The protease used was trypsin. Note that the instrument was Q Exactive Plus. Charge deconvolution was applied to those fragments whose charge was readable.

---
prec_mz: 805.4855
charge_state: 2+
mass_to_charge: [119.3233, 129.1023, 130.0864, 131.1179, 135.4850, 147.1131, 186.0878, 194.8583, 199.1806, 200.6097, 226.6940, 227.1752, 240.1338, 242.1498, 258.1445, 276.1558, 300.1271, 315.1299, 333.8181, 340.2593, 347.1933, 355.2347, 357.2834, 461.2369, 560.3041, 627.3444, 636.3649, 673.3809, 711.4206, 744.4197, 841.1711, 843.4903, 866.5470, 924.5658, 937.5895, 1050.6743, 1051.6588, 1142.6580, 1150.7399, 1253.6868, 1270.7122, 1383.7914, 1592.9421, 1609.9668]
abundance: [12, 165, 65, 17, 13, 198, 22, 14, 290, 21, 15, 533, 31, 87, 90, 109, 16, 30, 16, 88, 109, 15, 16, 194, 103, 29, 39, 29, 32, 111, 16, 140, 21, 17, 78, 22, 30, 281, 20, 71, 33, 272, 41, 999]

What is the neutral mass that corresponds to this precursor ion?
Evaluating 2 × (m/z − 1.00728) gives 1608.956 Da.

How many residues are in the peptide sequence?
The peptide is 15 residues long.

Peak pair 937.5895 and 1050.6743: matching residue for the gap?
Gap 113.0848: leucine or isoleucine (L/I), residue mass 113.0841.

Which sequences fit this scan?
- LLLQGNKVAIVNAEK [confident]

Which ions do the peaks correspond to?
129.1023 → y1-H2O
130.0864 → y1-NH3
147.1131 → y1
186.0878 → int QG
199.1806 → a2
227.1752 → b2
242.1498 → int LQ
258.1445 → y2-H2O
276.1558 → y2
315.1299 → int NAE
340.2593 → b3
347.1933 → y3
355.2347 → int LLQ
461.2369 → y4
560.3041 → y5
627.3444 → y12-NH3^2+
673.3809 → y6
744.4197 → y7
843.4903 → y8
866.5470 → b8
937.5895 → b9
1050.6743 → b10
1142.6580 → y11
1253.6868 → y12-NH3
1270.7122 → y12
1383.7914 → y13
1609.9668 → p

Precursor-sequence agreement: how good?
Against the calculated m/z of 805.4854, the error is +0.1 ppm.

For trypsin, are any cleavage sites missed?
Missed after K7; count 1.